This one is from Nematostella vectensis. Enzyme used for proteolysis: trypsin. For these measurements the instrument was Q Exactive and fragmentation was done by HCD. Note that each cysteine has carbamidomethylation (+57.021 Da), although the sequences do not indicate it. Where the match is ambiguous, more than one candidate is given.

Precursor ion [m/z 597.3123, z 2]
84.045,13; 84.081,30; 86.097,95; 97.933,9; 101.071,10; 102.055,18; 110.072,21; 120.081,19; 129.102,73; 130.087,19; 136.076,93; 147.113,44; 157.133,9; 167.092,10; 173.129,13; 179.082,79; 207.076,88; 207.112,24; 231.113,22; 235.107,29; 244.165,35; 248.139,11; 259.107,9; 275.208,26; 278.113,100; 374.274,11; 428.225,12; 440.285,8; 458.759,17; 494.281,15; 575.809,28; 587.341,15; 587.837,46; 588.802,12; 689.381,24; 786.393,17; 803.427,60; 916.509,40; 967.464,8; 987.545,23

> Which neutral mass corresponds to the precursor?
M = (m/z − 1.00728) × 2 = 1192.610 Da.

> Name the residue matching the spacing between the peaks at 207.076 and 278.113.
The peaks are 71.037 apart, matching alanine (A) with residue mass 71.037.

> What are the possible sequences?
[+43.0058]-YALNGEEVKK - 0.90

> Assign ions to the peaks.
imm. E-H2O (84.045), imm. K-NH3 (84.081), imm. L/I (86.097), imm. E (102.055), y1-H2O+ (129.102), y1-NH3+ (130.087), imm. Y (136.076), y1+ (147.113), a1+ (179.082), b1+ (207.076), y2+ (275.208), b2+ (278.113), y3+ (374.274), y8++ (458.759), y9++ (494.281), precursor-NH3++ (588.802), y6+ (689.381), y7-NH3+ (786.393), y7+ (803.427), y8+ (916.509), y9+ (987.545)